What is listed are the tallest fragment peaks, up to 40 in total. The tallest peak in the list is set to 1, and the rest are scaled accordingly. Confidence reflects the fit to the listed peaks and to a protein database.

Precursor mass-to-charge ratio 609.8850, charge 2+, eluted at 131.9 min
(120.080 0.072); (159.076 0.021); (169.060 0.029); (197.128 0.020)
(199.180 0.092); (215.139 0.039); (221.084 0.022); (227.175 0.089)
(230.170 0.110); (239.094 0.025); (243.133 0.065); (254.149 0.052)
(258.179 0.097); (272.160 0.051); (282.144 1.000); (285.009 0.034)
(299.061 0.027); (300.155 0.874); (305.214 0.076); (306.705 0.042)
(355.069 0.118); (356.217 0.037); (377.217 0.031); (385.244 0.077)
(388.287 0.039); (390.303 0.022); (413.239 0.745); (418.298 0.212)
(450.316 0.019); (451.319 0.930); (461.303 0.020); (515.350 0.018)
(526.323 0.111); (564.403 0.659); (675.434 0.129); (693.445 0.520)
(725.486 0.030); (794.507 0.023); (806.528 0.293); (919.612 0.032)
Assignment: LDALLLEK(+304.21) (prob. 65%) or LDALLELK(+304.21) (prob. 25%)
These differ by one swap of neighbours.
Labelled peaks under the best match:
y1	451.319
y3	693.445
y4	806.528
y5	919.612
b3	300.155
b4	413.239
b5	526.323
y3-H2O	675.434
b3-H2O	282.144
a3	272.160
a4	385.244
internal LL-CO	199.180
internal LE-CO	215.139
internal LL	227.175
internal LE	243.133
internal LLE	356.217
intact tag	305.214

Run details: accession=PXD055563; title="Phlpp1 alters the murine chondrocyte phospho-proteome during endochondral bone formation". Species: Mus musculus. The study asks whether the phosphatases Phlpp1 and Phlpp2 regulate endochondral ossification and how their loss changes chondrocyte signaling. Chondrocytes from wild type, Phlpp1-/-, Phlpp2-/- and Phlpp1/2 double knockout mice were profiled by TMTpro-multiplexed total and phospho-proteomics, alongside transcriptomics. Recorded for this sample: material: chondrocytes; extract: total protein (unenriched); fraction: 01. Digestion of the proteins employed trypsin. Instrument = Orbitrap Fusion Lumos.